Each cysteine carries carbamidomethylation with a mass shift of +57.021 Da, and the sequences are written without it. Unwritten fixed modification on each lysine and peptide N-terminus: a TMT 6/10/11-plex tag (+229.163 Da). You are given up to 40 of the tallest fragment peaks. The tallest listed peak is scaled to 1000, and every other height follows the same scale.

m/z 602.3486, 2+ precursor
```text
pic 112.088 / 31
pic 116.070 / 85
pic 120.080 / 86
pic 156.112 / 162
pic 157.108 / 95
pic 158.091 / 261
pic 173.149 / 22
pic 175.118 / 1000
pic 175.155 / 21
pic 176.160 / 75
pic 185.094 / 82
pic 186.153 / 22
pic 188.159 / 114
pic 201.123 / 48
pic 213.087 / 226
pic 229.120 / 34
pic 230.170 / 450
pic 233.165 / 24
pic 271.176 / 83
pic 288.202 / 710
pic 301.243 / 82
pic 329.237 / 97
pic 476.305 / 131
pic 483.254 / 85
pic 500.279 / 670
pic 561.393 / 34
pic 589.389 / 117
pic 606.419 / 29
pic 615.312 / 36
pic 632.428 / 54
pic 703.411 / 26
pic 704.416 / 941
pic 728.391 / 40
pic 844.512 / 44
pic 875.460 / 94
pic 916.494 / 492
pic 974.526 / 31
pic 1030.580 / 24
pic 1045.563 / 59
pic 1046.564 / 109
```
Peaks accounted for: 175.118 = y1 +R; 288.202 = y2 +L; 500.279 = y4 +PD; 615.312 = y5 +D; 728.391 = y6 +L; 875.460 = y7 +F; 329.237 = b1 +V; 476.305 = b2 +F; 589.389 = b3 +L; 704.416 = b4 +D; 916.494 = b6 +PD; 157.108 = y1-18; 158.091 = y1-17; 271.176 = y2-17; 483.254 = y4-17; 301.243 = a1; 561.393 = a3; 213.087 = int(DP); 120.080 = imm. F; 230.170 = intact tag
Proposed peptide: VFLDPDLR
Confidence: almost certain
Modified residues: only the fixed ones; Chemical formula: C53[13C]4H91N12[15N]O15; Bond coverage: 6 of 7; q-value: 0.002; Observed mass: 1202.683 Da; Order not shown by the fragments: P5-D6

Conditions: Protease: trypsin.